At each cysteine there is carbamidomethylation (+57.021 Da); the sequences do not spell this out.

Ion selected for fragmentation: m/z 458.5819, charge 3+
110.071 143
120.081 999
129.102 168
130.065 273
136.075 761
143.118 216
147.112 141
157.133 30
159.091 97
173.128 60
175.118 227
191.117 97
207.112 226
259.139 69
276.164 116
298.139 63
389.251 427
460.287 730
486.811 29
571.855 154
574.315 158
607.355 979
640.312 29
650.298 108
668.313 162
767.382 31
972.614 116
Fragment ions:
- 110.07: immonium H
- 120.08: immonium F
- 143.12: a2
- 159.09: immonium W
- 175.12: y1
- 259.14: y2-NH3
- 276.16: y2
- 389.25: y3
- 460.29: y4
- 607.36: y5
- 650.30: b6-H2O
- 668.31: b6
- 767.38: b7
Best match: GLHSSWVFAITR
Match probability: 0.99
Next best: -
Modified residues: none; Molecular formula: C64H96N18O16; Monoisotopic mass: 1372.7252 Da; Precursor error: -0.9 ppm; Matched intensity: 65%; Bond coverage: 6 of 11; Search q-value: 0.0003; Source protein: Soluble lytic transglycosylase (PP_2130, Q88L07); Protein positions: 505-516; Organism: Pseudomonas putida

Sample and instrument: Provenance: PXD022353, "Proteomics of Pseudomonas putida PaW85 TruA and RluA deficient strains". Species sampled: Pseudomonas putida KT2440. The sample: strain: PaW85 (KT2440 isogenic); material: whole cells; genotype: wild type; medium: M9 glucose + casamino acids; time: mid-log phase. The peptides result from digestion with trypsin. Measured on LTQ Orbitrap XL.